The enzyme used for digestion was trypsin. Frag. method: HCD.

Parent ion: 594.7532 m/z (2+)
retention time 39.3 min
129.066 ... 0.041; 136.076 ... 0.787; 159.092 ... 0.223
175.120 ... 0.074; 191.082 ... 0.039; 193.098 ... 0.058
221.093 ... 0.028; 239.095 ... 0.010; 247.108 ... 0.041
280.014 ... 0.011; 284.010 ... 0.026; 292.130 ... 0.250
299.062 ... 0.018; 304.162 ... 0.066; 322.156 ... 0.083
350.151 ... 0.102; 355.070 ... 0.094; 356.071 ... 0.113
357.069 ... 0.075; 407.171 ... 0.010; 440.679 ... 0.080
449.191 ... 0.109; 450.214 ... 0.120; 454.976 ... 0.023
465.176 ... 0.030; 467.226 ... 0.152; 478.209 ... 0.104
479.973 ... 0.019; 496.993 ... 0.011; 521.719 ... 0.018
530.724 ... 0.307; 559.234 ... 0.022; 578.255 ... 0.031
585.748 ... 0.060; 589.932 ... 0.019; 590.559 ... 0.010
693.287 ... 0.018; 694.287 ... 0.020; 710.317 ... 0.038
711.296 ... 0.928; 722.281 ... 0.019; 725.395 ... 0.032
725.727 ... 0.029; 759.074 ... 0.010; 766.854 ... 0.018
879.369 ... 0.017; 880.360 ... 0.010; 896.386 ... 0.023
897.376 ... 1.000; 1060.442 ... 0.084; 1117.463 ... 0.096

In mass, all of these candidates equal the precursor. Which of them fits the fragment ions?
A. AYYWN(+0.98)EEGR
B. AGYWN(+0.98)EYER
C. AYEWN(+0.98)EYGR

B, which is AGYWN(+0.98)EYER. In terms of matched b and y ions, the counts are 3 for A, 14 for B and 3 for C.

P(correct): 99%
What each peak is: 129.066 -> b2, 136.076 -> Y immonium, 159.092 -> W immonium, 175.120 -> y1, 193.098 -> internal-GY-CO, 221.093 -> internal-GY, 292.130 -> b3, 304.162 -> y2, 322.156 -> internal-YW-CO, 350.151 -> internal-YW, 407.171 -> internal-GYW, 440.679 -> y6-NH3++, 449.191 -> y6++, 450.214 -> a4, 465.176 -> internal-YWN(+0.98), 467.226 -> y3, 478.209 -> b4, 521.719 -> y7-H2O++, 530.724 -> y7++, 559.234 -> y8++, 578.255 -> y4-H2O, 585.748 -> precursor-H2O++, 693.287 -> y5-H2O, 694.287 -> a6, 711.296 -> y5, 722.281 -> b6, 879.369 -> y6-H2O, 897.376 -> y6, 1060.442 -> y7, 1117.463 -> y8